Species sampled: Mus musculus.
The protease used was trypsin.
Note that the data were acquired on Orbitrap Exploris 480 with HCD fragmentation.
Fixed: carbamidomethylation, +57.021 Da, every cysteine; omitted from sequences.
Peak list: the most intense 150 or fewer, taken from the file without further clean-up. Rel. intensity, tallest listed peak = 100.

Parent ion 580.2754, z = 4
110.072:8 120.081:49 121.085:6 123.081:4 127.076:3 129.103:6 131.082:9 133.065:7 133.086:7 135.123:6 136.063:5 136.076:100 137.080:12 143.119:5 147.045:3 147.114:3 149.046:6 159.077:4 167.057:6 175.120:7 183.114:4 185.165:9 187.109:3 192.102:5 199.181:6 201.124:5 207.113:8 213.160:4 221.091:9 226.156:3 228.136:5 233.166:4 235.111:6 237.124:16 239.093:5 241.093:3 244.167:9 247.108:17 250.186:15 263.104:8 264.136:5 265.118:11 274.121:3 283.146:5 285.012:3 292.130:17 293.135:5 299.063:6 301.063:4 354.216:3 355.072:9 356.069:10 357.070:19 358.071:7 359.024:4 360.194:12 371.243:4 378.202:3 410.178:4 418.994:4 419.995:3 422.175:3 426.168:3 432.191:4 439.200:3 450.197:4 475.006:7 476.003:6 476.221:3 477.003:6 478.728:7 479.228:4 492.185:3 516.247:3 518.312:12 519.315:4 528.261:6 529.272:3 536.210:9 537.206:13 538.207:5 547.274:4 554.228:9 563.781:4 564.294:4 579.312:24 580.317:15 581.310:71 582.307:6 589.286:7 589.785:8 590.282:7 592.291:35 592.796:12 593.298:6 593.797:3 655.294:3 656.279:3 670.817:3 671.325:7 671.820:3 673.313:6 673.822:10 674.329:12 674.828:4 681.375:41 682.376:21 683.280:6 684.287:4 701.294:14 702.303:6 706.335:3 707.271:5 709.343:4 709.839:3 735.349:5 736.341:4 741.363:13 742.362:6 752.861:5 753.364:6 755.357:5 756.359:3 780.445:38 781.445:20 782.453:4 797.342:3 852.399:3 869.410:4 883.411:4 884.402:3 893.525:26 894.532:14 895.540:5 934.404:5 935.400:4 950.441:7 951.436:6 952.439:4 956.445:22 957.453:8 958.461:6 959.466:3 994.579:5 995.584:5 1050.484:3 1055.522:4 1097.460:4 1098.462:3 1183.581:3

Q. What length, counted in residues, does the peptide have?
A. 20 amino acid residues.

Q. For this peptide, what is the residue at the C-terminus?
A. Lysine (K)

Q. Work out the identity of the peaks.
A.
250.186	y2
547.274	y4
741.363	y6
869.410	y7
956.445	y8
478.728	y8^2+
1055.522	y9
528.261	y9^2+
563.781	y10^2+
1183.581	y11
592.291	y11^2+
673.822	y12^2+
709.343	y13^2+
752.861	y14^2+
292.130	b2
439.200	b3
554.228	b4
701.294	b5
135.123	y1-H2O
274.121	b2-H2O
422.175	b3-NH3
536.210	b4-H2O
683.280	b5-H2O
264.136	a2
131.082	SA-CO internal
159.077	SA internal
183.114	LS-H2O internal
187.109	VS internal
201.124	LS internal
221.091	YG internal
228.136	GAV internal
263.104	FD internal
410.178	SQGH internal
426.168	YFD internal
110.072	imm(H)
120.081	imm(F)
136.076	imm(Y)
121.085	imm(F) iso1
137.080	imm(Y) iso1
293.135	b2 iso1
479.228	y8^2+ iso1
592.796	y11^2+ iso1
593.298	y11^2+ iso2
593.797	y11^2+ iso3
674.329	y12^2+ iso1
674.828	y12^2+ iso2
684.287	b5-H2O iso1
702.303	b5 iso1
709.839	y13^2+ iso1
742.362	y6 iso1
753.364	y14^2+ iso1
957.453	y8 iso1
958.461	y8 iso2
959.466	y8 iso3

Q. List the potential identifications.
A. QYFDFLSAYGAVSQGHCHPK(+6.02)
Certainty: near certain

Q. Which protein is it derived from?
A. Ornithine aminotransferase, mitochondrial (Oat, P29758), residues 77 to 96.

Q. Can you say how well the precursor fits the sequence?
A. The computed m/z is 580.2743; the error is therefore +1.9 ppm.